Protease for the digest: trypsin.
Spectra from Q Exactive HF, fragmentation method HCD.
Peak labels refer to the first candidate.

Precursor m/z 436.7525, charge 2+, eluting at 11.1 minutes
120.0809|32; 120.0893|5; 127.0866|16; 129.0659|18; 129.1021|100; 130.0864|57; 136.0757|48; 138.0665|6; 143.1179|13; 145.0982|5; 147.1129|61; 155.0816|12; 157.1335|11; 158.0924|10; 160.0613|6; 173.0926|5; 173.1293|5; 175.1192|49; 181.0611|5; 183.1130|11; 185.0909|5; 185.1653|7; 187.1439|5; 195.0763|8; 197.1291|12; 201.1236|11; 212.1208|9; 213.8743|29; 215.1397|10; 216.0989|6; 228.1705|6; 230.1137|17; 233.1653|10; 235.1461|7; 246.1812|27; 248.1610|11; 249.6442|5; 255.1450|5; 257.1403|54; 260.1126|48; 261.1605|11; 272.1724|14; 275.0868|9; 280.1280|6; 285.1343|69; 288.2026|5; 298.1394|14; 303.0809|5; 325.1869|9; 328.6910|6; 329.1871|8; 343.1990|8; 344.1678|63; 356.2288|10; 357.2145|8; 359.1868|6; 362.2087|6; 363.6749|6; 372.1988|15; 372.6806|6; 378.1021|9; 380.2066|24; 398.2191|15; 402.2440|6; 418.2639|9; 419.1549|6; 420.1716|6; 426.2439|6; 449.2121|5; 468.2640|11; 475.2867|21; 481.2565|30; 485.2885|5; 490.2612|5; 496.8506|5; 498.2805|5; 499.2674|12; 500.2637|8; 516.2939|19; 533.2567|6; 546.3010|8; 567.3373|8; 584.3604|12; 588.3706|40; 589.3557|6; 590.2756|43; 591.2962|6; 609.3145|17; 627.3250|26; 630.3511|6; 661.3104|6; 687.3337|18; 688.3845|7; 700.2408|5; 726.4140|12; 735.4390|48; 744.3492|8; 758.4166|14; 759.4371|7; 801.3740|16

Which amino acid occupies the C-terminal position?
K, that is, lysine.

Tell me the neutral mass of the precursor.
In daltons, 871.490, from (m/z − 1.00728) × 2.

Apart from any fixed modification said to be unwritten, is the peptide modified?
No reportable modification.

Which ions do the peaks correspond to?
y_1 +K (147.1129) | y_2 +V (246.1812) | y_4 +TQ (475.2867) | y_5 +L (588.3706) | y_6 +F (735.4390) | b_2 +HF (285.1343) | b_3 +L (398.2191) | b_4 +T (499.2674) | b_5 +Q (627.3250) | y_1-18 (129.1021) | y_1-17 (130.0864) | y_2-18 (228.1705) | y_3-18 (356.2288) | y_3-17 (357.2145) | b_3-18 (380.2066) | b_4-18 (481.2565) | b_5-18 (609.3145) | a_2 (257.1403) | internal LTQ-18 (325.1869) | internal LTQ (343.1990) | internal FLT (362.2087) | imm(F) (120.0809)

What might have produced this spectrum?
HFLTQVK
Assignment confidence: 0.99

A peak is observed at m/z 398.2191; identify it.
That's b_3 at m/z 398.2191, in other words the first 3 residues (HFL), charge 1+.

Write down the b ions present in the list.
b2, b3, b4 and b5.

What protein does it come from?
2'-5'-oligoadenylate synthase 3 (Oas3, Q8VI93), residues 819 to 825.

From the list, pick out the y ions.
y1, y2, y4, y5 and y6.